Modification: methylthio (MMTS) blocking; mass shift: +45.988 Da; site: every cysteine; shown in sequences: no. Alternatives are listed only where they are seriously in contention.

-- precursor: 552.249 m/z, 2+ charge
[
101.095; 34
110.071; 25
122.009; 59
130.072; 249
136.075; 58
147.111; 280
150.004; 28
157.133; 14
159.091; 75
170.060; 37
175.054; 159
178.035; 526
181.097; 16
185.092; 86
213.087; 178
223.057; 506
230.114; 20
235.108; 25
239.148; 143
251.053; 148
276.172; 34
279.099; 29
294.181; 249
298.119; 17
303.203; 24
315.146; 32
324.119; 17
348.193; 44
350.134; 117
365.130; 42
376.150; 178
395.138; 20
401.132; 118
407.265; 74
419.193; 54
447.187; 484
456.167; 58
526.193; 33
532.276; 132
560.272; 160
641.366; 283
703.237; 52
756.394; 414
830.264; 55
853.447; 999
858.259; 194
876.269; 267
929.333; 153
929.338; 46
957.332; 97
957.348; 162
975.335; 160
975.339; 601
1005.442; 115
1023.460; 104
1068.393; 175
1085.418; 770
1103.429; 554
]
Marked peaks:
- 147.111: y1
- 294.181: y2
- 407.265: y3
- 641.366: y5
- 756.394: y6
- 853.447: y7
- 251.053: b2
- 276.172: y2-H2O
- 122.009: a1
- 223.057: a2
- 348.193: int. YAI
- 350.134: int. DYA
- 376.150: int. PDY
- 447.187: int. PDYA
- 560.272: int. PDYAI
- 136.075: immonium Y
Suggested sequence: CTPDYAIFK, probability 99%
PTMs: only the fixed ones | Elemental formula: C50H74N10O14S2 | Share of listed intensity explained: 42% | Bonds covered: 6 of 8 | Measured neutral mass: 1102.483 Da

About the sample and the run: The sample was prepared from Acipenser baerii. The digesting enzyme was trypsin. MS instrument: Orbitrap Exploris 480.